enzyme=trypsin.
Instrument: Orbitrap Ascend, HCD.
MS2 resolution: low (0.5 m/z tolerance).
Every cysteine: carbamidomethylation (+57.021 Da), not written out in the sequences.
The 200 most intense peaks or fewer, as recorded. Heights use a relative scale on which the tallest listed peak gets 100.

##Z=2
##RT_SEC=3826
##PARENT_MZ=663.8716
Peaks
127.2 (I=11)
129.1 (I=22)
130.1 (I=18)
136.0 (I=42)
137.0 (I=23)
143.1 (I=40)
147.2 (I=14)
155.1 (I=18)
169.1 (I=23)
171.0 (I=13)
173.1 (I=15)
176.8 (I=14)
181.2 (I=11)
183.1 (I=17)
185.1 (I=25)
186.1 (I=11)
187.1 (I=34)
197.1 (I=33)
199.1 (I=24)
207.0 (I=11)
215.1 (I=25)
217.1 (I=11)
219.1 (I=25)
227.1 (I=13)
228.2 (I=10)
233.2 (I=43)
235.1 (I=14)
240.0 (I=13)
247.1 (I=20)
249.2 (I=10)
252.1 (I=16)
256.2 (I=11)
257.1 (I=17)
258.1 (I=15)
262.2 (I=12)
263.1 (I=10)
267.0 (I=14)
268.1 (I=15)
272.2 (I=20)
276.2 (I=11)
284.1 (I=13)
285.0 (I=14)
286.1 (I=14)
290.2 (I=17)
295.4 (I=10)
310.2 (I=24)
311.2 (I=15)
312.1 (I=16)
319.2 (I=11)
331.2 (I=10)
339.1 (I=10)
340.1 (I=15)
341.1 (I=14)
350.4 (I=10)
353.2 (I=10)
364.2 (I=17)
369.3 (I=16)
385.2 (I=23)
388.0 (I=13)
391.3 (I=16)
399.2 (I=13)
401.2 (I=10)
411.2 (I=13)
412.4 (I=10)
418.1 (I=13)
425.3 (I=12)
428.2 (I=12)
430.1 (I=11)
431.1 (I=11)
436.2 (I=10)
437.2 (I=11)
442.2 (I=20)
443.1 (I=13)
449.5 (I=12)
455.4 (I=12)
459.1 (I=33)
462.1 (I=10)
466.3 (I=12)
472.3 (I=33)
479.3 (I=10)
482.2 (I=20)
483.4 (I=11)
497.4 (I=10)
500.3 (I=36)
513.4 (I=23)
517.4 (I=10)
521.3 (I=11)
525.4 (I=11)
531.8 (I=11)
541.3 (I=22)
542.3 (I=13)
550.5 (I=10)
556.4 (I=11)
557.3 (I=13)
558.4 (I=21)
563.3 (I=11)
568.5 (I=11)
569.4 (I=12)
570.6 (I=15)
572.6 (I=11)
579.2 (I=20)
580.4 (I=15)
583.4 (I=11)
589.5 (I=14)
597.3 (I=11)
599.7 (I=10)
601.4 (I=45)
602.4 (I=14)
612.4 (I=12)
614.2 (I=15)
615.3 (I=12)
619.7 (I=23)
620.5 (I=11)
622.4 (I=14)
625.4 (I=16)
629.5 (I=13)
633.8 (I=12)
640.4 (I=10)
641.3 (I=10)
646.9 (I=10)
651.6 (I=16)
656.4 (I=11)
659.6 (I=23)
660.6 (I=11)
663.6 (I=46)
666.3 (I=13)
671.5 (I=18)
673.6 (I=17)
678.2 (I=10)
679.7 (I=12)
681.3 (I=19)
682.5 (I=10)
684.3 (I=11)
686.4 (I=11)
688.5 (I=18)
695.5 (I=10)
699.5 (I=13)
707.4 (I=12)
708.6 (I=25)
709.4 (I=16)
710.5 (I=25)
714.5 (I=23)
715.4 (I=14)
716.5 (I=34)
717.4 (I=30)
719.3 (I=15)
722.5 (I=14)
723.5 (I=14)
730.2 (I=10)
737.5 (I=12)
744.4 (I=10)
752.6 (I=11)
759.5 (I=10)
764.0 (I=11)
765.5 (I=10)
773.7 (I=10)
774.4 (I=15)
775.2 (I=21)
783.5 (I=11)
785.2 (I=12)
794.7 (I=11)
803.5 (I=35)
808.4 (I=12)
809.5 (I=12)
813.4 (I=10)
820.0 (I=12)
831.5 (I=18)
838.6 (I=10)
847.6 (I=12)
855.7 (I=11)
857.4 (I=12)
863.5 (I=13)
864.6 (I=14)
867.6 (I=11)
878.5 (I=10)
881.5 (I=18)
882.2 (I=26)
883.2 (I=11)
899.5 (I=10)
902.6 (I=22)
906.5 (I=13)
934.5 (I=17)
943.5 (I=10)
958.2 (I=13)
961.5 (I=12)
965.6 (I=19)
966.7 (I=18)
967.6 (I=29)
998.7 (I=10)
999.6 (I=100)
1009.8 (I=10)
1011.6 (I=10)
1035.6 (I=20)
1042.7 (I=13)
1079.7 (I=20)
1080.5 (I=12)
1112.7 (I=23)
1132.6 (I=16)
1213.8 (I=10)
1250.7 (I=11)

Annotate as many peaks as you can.
y9 999.6 | y9^2 500.3 | y7 803.5 | a2 187.1 | b2-H2O 197.1 | b2 215.1 | b3-H2O 310.2 | y10 1112.7 | y8 902.6 | y5 541.3 | y6 688.5 | y1 155.1 | b4 425.3 | y11 1213.8

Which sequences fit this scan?
ITLPVDFVTADK(+8.01), firm, 99%

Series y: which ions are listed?
y1, y5, y6, y7, y8, y9, y10 and y11.